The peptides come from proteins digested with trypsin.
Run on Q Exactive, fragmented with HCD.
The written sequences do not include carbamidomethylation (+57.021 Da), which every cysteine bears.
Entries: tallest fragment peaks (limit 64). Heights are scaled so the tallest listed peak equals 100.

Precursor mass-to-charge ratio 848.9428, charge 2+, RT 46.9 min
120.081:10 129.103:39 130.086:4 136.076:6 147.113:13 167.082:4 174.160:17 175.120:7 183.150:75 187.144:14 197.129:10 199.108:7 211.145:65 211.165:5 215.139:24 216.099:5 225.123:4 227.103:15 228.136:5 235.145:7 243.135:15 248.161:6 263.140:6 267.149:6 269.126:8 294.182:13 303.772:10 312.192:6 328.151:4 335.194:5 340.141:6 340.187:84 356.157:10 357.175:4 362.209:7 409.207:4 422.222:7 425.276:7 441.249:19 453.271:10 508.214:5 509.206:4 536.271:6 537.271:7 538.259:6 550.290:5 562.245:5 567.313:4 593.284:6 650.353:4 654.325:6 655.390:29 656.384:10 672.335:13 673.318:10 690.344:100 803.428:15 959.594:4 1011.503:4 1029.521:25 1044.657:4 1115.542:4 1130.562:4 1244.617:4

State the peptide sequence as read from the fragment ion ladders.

The precursor has m/z 848.9428 and charge 2+, which gives a neutral mass of 1695.871 Da.

From the C-terminus, the y series, with water plus one proton (19.018) as its origin:
y1 147.113: +128.095 = K
y2 248.161: +101.048 = T
y3 335.194: +87.033 = S
y4 422.222: +87.028 = S
y5 536.271: +114.049 = N
y6 593.284: +57.013 = G
y7 690.344: +97.060 = P
y8 803.428: +113.084 = L/I
y10 1029.521: +226.093 = a mass that would fit E + P
y11 1130.562: +101.041 = T
y12 1244.617: +114.055 = N
Subtract the last y ion from the whole peptide (MH+): 452.26 = residues left unassigned

b ladder from the N-terminus, baseline proton = 1.007:
b2 211.145: +210.138 = a mass that would fit L/I + P
b3 340.187: +129.042 = E
b4 453.271: +113.084 = L/I
b5 567.313: +114.042 = N

Sequence with mass gaps: (210.138 Da)ELNT(226.093 Da)LPGNSSTK. Read L as L or I.

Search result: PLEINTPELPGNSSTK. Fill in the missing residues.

The gap of 210.138 is PL, calculated 210.137.
The gap of 226.093 is PE, calculated 226.095.
Calculated mass 1695.868 Da; observed 1695.871 Da.

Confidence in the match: 99%
Assigned peaks:
129.103: y1-H2O
130.086: y1-NH3
147.113: y1
183.150: a2
199.108: internal TP
211.145: b2
215.139: internal LE-CO
216.099: internal NT
225.123: internal LE-H2O
227.103: internal PE
228.136: internal IN
243.135: internal LE
248.161: y2
269.126: internal PGN
312.192: a3
328.151: internal TPE
335.194: y3
340.187: b3
356.157: internal PGNS
357.175: internal EIN
422.222: y4
425.276: a4
453.271: b4
536.271: y5
550.290: b5-NH3
567.313: b5
593.284: y6
650.353: b6-H2O
672.335: y7-H2O
673.318: y7-NH3
690.344: y7
803.428: y8
1011.503: y10-H2O
1029.521: y10
1130.562: y11
1244.617: y12